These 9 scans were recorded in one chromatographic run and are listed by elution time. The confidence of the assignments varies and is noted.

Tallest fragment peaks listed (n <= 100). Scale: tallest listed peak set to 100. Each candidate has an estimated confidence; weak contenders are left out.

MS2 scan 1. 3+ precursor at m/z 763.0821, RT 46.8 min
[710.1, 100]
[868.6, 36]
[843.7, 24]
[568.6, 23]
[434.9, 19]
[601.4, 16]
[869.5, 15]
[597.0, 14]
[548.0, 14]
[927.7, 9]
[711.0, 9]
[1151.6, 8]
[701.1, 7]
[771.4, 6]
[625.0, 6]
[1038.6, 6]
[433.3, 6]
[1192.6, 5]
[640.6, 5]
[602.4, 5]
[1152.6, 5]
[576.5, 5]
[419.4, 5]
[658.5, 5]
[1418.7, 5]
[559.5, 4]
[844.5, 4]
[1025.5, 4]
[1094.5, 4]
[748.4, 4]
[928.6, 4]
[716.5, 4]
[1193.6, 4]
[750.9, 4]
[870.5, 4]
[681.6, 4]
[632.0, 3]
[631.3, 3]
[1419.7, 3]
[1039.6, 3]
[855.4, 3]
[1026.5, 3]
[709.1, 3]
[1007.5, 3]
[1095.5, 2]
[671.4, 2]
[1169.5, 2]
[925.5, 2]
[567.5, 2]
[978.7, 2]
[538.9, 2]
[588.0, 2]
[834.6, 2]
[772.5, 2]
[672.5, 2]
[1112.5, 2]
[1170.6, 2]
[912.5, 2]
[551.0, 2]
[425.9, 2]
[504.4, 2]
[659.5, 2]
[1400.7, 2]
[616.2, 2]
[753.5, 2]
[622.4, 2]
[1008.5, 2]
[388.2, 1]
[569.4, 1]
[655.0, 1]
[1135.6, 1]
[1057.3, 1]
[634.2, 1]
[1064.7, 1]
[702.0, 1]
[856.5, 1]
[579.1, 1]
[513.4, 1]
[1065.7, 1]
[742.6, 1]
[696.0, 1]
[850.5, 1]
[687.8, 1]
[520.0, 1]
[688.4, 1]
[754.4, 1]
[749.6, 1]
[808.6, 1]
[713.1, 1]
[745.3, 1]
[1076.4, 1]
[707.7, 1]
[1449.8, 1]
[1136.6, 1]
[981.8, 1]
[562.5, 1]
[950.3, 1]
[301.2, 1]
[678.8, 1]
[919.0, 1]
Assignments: y2 433.3, y4 601.4, y5 658.5, y6 771.4, y7 868.6, y7^2+ 434.9, y8 925.5, y9 1038.6, y10^2+ 568.6, y11 1192.6, y11^2+ 597.0, b11 1152.6, b14 1419.7, b14^2+ 710.1, b17^2+ 843.7, b19^2+ 927.7, b6-18 748.4, b9-17 1007.5, y4 iso1 602.4, y5 iso1 659.5, y6 iso1 772.5, y7 iso1 869.5, b9-17 iso1 1008.5, y9 iso1 1039.6, y11 iso1 1193.6
Match: [+229.1629]-VGPP[+15.9949]GP[+15.9949]SGNAGPP[+15.9949]GPP[+15.9949]GPAGK[+229.1629]
Estimated probability: 0.35
Competing matches: [+229.1629]-VGP[+15.9949]P[+15.9949]GPSGNAGPP[+15.9949]GPP[+15.9949]GPAGK[+229.1629] (confidence 0.35)

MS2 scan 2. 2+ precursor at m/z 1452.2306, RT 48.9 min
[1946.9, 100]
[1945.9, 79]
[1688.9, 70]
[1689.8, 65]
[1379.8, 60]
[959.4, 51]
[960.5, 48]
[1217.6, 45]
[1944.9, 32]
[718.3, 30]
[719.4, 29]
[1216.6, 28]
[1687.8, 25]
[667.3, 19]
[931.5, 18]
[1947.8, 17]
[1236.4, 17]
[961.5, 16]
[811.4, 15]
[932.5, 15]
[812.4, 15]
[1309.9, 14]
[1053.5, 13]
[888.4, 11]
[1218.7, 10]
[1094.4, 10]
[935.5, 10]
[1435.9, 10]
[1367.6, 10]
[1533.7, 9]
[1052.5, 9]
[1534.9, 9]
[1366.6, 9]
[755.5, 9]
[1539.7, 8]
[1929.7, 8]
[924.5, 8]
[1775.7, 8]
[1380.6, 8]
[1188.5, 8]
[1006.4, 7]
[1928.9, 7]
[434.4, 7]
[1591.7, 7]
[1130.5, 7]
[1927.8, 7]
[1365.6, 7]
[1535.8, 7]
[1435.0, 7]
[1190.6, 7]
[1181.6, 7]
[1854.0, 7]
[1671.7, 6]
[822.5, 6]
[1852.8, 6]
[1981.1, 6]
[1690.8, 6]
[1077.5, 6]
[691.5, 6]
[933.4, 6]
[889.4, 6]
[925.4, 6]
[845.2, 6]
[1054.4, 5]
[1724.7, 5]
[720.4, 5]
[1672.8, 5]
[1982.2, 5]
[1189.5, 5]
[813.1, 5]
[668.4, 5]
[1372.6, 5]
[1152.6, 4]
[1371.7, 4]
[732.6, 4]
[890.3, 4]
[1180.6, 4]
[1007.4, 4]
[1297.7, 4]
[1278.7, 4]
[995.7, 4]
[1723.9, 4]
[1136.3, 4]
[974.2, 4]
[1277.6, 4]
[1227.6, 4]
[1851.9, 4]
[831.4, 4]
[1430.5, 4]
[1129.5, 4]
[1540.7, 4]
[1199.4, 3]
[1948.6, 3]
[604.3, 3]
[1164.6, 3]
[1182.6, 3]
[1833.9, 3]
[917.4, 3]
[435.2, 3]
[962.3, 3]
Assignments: y7 667.3, y9 811.4, y10 924.5, y12 1052.5, y13 1180.6, y15 1365.6, y17 1533.7, y19 1687.8, y22 1944.9, b2 434.4, b4 604.3, b5 718.3, b6 831.4, b7 888.4, b8 959.4, b10 1129.5, b11 1216.6, b17 1723.9, b18 1851.9, y22-17 1927.8, b18-18 1833.9, a8 931.5, a11 1188.5, y7 iso1 668.4, b7 iso1 889.4, y10 iso1 925.4, y17 iso1 1534.9, y22-17 iso1 1928.9
Match: [+229.1629]-GFP[+15.9949]GNP[+15.9949]GAP[+15.9949]GSPGPAGQQGAIGSP[+15.9949]GPAGPR
Estimated probability: 0.60
Competing matches: n/a

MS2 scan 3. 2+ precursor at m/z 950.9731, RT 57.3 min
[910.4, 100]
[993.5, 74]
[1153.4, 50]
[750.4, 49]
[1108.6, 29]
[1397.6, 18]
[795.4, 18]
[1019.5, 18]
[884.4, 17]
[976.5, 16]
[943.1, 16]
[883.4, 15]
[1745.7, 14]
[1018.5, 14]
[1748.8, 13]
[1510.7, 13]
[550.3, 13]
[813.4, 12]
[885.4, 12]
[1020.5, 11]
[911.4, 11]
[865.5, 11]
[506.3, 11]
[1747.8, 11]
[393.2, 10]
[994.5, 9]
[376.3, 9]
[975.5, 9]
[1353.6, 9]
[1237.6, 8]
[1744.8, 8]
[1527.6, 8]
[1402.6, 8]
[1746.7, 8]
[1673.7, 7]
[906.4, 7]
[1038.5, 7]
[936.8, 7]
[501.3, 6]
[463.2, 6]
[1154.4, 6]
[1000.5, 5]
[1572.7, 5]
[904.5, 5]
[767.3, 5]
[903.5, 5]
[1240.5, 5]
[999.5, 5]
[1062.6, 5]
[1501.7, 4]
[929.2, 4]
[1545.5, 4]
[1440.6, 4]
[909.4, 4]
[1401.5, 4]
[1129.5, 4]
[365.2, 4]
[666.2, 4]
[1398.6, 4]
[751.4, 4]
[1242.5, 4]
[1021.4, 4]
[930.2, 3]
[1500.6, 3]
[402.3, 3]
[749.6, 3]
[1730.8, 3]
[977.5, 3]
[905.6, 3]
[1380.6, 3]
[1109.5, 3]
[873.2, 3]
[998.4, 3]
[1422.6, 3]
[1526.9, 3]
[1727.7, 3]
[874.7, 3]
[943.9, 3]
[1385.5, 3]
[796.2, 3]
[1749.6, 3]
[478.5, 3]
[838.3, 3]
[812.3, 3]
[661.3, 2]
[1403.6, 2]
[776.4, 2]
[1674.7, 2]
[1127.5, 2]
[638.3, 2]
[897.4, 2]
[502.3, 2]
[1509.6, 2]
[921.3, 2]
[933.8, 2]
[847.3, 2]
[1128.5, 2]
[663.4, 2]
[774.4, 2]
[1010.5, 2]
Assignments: y1 376.3, y5 883.4, y6 998.4, y7 1127.5, y8 1240.5, y10^2+ 750.4, b2 402.3, b3 501.3, b4 661.3, b5 774.4, b6 903.5, b7 1018.5, y5-18 865.5, b7-18 1000.5, a9 1237.6, b3 iso1 502.3, y7 iso1 1128.5
Match: [+229.1629]-TAVC[+57.0215]IEN[+0.9840]SC[+57.0215]MEK[+229.1629]
Estimated probability: 0.90
Competing matches: n/a
Mass error: +9.0 ppm | Bond coverage: 7 of 11

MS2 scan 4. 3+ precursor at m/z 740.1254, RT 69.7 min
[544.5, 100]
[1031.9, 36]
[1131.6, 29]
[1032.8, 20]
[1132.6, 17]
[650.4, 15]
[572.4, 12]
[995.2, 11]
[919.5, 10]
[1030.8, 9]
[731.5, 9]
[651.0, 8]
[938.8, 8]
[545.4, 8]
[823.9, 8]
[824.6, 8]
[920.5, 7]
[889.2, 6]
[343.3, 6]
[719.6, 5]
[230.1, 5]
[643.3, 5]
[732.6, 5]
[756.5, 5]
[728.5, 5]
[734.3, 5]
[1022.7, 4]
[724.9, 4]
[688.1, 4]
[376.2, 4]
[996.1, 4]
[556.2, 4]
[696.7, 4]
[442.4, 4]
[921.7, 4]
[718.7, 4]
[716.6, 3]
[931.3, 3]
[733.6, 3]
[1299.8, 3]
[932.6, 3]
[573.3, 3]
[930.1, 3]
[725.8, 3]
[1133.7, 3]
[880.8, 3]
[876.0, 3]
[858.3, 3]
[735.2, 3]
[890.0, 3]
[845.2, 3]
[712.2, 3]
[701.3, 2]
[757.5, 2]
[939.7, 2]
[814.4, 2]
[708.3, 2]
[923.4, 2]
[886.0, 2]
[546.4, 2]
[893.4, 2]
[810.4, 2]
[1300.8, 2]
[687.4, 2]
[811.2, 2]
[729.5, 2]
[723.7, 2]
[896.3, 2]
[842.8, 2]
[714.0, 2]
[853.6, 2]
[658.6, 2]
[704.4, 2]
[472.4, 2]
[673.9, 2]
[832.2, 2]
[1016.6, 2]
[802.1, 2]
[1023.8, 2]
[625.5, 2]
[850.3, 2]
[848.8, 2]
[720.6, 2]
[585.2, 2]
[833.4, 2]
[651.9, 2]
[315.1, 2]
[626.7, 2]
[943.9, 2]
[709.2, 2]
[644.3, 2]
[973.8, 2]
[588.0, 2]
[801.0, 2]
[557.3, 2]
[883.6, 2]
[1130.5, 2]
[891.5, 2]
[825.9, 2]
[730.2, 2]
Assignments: nothing assigned
Match: no confident match

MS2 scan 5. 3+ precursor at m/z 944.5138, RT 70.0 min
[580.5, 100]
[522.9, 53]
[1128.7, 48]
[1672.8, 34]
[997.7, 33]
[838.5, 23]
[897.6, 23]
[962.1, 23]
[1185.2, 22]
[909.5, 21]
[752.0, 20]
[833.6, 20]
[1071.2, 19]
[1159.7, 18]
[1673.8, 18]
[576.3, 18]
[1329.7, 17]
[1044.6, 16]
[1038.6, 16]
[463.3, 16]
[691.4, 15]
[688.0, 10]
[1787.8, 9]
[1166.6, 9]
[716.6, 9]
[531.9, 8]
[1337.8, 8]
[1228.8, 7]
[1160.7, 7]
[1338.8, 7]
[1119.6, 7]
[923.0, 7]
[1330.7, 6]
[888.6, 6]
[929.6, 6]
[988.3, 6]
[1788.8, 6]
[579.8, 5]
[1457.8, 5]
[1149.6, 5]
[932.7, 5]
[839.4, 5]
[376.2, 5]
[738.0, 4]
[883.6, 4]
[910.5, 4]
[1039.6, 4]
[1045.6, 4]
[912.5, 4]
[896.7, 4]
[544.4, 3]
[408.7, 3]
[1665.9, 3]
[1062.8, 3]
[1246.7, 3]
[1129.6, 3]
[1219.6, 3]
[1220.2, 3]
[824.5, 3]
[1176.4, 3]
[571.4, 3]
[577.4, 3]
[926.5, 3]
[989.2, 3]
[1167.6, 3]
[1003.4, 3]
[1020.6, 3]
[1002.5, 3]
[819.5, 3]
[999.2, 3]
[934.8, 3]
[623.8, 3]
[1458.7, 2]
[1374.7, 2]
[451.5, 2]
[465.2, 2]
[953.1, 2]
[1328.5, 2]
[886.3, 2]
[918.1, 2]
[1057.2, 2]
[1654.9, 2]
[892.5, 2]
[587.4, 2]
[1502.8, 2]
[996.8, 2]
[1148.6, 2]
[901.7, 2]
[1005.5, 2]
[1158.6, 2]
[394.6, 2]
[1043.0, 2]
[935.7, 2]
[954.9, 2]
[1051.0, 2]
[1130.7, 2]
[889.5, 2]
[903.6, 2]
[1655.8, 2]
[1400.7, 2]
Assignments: y1 376.2, y2 463.3, y3 576.3, y4 691.4, y5 838.5, y6 909.5, y7 1038.6, y8 1166.6, y9 1329.7, y10 1400.7, y11 1457.8, y13 1672.8, y14 1787.8, b1 587.4, b4 929.6, b5 1044.6, b5^2+ 522.9, b6 1159.7, b6^2+ 580.5, b7 1246.7, b8 1374.7, b8^2+ 688.0, b9^2+ 716.6, b10 1502.8, b10^2+ 752.0, b11 1665.9, b11^2+ 833.6, b12^2+ 897.6, b13^2+ 962.1, b14^2+ 997.7, b15^2+ 1071.2, b16^2+ 1128.7, b17^2+ 1185.2, y6-17 892.5, y7-18 1020.6, y8-18 1148.6, y8-17 1149.6, y13-18 1654.9, y3 iso1 577.4, y5 iso1 839.4, y6 iso1 910.5, y7 iso1 1039.6, b5 iso1 1045.6, b6 iso1 1160.7, y8 iso1 1167.6, y9 iso1 1330.7, y11 iso1 1458.7, y13-18 iso1 1655.8, y13 iso1 1673.8, y14 iso1 1788.8
Match: [+229.1629]-K[+229.1629]QTIDN[+0.9840]SQGAYQEAFDISK[+229.1629]
Estimated probability: 0.95
Competing matches: n/a
Mass error: +8.4 ppm | Bond coverage: 16 of 18

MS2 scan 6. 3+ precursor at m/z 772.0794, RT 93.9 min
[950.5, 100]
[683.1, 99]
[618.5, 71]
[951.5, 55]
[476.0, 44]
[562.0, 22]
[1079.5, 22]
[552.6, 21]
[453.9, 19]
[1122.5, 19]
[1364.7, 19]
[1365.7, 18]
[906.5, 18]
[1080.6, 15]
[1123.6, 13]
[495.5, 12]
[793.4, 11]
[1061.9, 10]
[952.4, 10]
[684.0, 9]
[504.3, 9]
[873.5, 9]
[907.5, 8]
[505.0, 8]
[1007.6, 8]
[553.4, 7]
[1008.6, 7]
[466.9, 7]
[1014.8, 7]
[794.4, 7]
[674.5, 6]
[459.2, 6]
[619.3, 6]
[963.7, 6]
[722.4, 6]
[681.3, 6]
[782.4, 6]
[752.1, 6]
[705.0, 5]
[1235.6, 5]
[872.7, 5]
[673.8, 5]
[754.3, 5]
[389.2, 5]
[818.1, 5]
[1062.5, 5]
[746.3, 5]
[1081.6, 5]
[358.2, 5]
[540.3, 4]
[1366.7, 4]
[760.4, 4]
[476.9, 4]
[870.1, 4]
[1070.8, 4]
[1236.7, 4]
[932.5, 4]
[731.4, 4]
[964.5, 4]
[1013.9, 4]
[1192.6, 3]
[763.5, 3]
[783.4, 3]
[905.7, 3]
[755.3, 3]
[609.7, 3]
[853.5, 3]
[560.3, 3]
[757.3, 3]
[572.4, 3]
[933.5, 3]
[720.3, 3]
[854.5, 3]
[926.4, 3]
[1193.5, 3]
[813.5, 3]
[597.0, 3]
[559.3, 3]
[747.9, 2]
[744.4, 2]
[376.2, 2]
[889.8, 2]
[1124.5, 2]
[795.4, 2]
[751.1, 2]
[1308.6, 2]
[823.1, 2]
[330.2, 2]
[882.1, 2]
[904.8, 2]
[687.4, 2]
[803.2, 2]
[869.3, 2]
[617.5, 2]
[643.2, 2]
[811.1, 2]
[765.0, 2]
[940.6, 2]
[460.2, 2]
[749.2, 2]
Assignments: y3 389.2, y5 681.3, y6 782.4, y7 853.5, y8 950.5, y8^2+ 476.0, y9 1079.5, y9^2+ 540.3, y10 1192.6, y10^2+ 597.0, y12^2+ 705.0, b3 559.3, b4 722.4, b5 793.4, b6 906.5, b6^2+ 453.9, b7 1007.6, b7^2+ 504.3, b8 1122.5, b8^2+ 562.0, b9 1235.6, b9^2+ 618.5, b10 1364.7, b10^2+ 683.1, b11^2+ 731.4, y8-18 932.5, y6 iso1 783.4, b5 iso1 794.4, b6 iso1 907.5, y8 iso1 951.5, y9 iso1 1080.6, b8 iso1 1123.6, y10 iso1 1193.5, b9 iso1 1236.7, b10 iso1 1365.7
Match: [+229.1629]-TVEYALTDLEPATEYTLR
Estimated probability: 0.99
Competing matches: n/a
Mass error: +9.5 ppm | Bond coverage: 12 of 17

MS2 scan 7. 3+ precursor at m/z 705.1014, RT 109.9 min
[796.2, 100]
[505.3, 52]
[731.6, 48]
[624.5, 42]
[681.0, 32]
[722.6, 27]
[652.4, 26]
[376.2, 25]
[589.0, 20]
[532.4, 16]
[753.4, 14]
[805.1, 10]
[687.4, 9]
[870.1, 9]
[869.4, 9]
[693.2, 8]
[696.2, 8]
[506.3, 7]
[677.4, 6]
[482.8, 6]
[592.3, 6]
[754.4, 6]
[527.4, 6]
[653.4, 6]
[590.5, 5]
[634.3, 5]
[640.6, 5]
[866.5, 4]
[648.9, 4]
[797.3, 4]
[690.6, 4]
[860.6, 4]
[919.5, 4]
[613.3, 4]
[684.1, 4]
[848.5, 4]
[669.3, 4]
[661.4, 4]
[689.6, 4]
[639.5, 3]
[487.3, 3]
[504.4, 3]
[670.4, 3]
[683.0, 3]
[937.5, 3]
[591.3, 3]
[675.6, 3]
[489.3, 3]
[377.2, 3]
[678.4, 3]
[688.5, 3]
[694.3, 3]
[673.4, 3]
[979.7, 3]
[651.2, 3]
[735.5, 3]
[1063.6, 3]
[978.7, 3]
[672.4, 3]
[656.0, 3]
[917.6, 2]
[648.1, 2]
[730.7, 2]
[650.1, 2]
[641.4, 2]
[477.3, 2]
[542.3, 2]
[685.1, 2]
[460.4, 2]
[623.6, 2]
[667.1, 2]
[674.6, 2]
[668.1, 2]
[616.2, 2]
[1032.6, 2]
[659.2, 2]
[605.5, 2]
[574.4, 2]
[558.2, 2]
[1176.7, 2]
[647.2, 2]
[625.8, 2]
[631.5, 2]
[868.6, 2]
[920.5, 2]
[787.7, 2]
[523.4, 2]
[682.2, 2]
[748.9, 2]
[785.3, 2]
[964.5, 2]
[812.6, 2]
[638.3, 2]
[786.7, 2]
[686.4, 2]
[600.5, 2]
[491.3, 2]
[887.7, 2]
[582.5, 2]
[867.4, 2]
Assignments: y1 376.2, y2 505.3, y3 652.4, y4 753.4, y5 866.5, y6 937.5, b3 527.4, b8 1063.6, b8^2+ 532.4, b9 1176.7, b9^2+ 589.0, b11^2+ 681.0, b12^2+ 731.6, b13^2+ 805.1, b14^2+ 869.4, y2-18 487.3, y4-18 735.5, y5-18 848.5, b12-18^2+ 722.6, b13-18^2+ 796.2, b10^2+ or b4 624.5, y2 iso1 506.3, y3 iso1 653.4, y4 iso1 754.4, y5 iso1 867.4
Match: [+229.1629]-IIAPPDQVIALTFEK[+229.1629]
Estimated probability: 0.99
Competing matches: n/a
Mass error: +10.6 ppm | Bond coverage: 8 of 14

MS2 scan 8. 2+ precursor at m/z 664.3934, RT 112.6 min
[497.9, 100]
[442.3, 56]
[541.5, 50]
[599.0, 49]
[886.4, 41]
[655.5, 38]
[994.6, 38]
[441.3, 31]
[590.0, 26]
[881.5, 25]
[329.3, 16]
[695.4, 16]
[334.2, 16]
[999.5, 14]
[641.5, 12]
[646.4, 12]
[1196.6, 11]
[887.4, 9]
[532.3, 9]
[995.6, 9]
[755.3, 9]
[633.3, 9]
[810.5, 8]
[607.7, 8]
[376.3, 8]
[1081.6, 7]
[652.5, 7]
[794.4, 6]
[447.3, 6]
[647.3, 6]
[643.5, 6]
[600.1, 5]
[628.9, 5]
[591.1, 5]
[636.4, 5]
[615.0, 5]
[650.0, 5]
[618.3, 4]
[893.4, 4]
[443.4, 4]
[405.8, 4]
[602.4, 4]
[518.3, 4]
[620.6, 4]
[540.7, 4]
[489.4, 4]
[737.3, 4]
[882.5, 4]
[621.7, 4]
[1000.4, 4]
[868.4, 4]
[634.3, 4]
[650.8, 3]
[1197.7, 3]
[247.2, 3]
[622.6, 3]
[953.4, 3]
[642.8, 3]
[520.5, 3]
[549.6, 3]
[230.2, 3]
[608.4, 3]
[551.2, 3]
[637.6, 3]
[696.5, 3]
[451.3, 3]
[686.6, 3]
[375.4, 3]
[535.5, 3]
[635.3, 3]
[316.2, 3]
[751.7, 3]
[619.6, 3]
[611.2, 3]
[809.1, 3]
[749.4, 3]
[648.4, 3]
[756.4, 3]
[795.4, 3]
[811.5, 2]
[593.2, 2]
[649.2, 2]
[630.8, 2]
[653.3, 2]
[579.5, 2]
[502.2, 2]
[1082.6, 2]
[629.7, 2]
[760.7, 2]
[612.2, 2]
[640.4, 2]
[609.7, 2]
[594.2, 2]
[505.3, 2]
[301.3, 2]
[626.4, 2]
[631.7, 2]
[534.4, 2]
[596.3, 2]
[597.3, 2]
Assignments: y2 247.2, y3 334.2, y4 447.3, y5 518.3, y6 633.3, y9 886.4, y10 999.5, b1 329.3, b2 442.3, b5 695.4, b6 810.5, b7 881.5, b8 994.6, b9 1081.6, b10 1196.6, y9-18 868.4, a1 301.3, parent-18^2+ 655.5, b2 iso1 443.4, y6 iso1 634.3, b5 iso1 696.5, b6 iso1 811.5, b7 iso1 882.5, y9 iso1 887.4, b8 iso1 995.6, y10 iso1 1000.4, b9 iso1 1082.6, b10 iso1 1197.7
Match: [+229.1629]-VLPGVDALSN[+0.9840]I
Estimated probability: 0.99
Competing matches: n/a
Mass error: +9.4 ppm | Bond coverage: 8 of 10

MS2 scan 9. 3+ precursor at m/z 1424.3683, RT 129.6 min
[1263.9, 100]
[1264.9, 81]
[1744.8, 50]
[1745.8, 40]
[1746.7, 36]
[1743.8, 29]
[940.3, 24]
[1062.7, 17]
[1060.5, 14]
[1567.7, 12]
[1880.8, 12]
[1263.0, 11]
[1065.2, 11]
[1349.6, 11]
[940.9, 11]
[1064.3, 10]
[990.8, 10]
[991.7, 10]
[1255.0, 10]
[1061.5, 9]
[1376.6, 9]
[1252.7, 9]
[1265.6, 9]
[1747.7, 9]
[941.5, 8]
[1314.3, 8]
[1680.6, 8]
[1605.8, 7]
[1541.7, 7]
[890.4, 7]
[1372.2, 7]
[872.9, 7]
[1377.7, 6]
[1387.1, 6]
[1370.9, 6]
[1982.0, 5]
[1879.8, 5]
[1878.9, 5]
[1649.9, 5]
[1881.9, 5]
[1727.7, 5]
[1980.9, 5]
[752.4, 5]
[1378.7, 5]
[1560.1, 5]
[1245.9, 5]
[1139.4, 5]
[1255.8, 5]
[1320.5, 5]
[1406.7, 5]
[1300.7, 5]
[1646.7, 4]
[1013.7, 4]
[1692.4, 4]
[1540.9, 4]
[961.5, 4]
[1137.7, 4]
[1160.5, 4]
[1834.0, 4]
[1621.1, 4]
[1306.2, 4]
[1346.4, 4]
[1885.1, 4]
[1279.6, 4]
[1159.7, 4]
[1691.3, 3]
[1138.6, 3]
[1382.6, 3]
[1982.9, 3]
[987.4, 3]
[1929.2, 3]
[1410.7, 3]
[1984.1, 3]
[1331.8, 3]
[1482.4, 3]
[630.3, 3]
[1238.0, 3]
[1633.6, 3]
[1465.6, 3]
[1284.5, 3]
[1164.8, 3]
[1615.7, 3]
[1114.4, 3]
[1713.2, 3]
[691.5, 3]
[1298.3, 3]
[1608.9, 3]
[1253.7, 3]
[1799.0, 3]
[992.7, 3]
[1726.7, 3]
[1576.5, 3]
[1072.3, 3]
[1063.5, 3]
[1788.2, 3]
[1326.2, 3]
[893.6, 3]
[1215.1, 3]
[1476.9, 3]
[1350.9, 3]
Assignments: y8 890.4, y10 1060.5, y13 1376.6, y17 1878.9, y17^2+ 940.3, y18^2+ 990.8, y19^2+ 1064.3, y23^2+ 1263.0, b5 691.5, b7 893.6, b9 1137.7, b10 1252.7, b14 1743.8, b22^2+ 1300.7, y35-18^2+ 1880.8, b14-17 1726.7, b18-18^2+ 1062.7, y10 iso1 1061.5, b9 iso1 1138.6, b10 iso1 1253.7, y13 iso1 1377.7, y17 iso1 1879.8
Match: [+229.1629]-LFGGSSDLMDYDNVPTTVFTPLEYGC[+57.0215]VGLSEEEAVAR isolated at M+3
Estimated probability: 0.85
Competing matches: n/a
Bond coverage: 12 of 36

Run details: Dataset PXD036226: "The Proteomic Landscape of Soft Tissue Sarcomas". Taxon: Homo sapiens. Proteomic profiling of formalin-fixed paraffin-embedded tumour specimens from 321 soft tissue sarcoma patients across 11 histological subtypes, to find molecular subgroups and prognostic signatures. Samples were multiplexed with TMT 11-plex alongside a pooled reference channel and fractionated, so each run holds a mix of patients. FFPE deparaffinisation, heat lysis, FASP trypsin digestion, TMT 11-plex labelling with pooled reference (131C), high-pH reversed-phase fractionation into 10 fractions, nanoLC on C18 50 cm, Orbitrap Fusion Lumos SPS-MS3. The sample: material: formalin-fixed paraffin-embedded tumour tissue; clinical group: soft tissue sarcoma; mixed: 10 sarcoma patient samples plus pooled reference; fraction: high-pH fraction 04. The sample was digested using trypsin. The spectra come from Orbitrap Fusion Lumos, and fragmentation was by CID. The fragment scans are low resolution (about ±0.5 m/z).